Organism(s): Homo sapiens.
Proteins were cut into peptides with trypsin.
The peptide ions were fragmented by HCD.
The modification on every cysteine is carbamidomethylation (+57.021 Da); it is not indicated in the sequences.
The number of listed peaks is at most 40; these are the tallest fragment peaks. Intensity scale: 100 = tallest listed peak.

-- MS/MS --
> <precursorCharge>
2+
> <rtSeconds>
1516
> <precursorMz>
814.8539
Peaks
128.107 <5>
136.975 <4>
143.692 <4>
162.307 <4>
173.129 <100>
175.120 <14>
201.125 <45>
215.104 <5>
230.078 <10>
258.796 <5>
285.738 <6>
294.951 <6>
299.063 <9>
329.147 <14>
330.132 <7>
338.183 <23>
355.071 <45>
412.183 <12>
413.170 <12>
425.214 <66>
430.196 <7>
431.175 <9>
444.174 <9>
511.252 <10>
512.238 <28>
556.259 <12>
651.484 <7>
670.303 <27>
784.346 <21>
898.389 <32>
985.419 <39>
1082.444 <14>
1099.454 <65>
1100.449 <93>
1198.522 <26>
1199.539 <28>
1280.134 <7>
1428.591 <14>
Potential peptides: {"TVN[+0.9840]DVNSNNNMSYR": "75%", "TVNDVN[+0.9840]SNNNMSYR": "25%"}
Protein: Activating transcription factor 7-interacting protein 1 (ATF7IP, Q6VMQ6)
Measured neutral mass: 1627.693 Da
Peak assignments for the first candidate: 173.129 a2 | 175.120 y1 | 201.125 b2 | 215.104 internal VN[+0.9840] | 329.147 internal DVN | 330.132 internal VN[+0.9840]D | 338.183 y2 | 413.170 b4-H2O | 425.214 y3 | 431.175 b4 | 444.174 internal N[+0.9840]DVN | 512.238 b5-H2O | 556.259 y4 | 670.303 y5 | 784.346 y6 | 898.389 y7 | 985.419 y8 | 1082.444 y9-NH3 | 1099.454 y9 | 1198.522 y10 | 1428.591 y12